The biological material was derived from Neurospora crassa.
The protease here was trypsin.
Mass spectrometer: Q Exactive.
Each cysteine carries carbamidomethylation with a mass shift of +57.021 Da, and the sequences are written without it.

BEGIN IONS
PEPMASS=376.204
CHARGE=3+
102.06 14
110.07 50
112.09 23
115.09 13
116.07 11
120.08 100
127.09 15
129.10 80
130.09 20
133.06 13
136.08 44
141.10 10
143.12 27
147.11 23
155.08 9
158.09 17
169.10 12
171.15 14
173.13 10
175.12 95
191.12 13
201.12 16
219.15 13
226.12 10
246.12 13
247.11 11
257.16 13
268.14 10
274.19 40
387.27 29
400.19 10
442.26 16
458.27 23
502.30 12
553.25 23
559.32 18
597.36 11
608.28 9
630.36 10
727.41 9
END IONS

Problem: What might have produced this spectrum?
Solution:
* DQRPAGDIVR, firm, 99%

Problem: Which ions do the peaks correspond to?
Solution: {"175.12": "y1", "274.19": "y2", "387.27": "y3", "502.30": "y4", "559.32": "y5", "630.36": "y6", "727.41": "y7", "442.26": "y8++", "400.19": "b3", "158.09": "y1-NH3", "257.16": "y2-NH3", "608.28": "b6-NH3", "226.12": "int(PAG)", "112.09": "immonium R-NH3"}

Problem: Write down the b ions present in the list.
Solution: b3.

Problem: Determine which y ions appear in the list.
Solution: y1, y2, y3, y4, y5, y6, y7 and y8.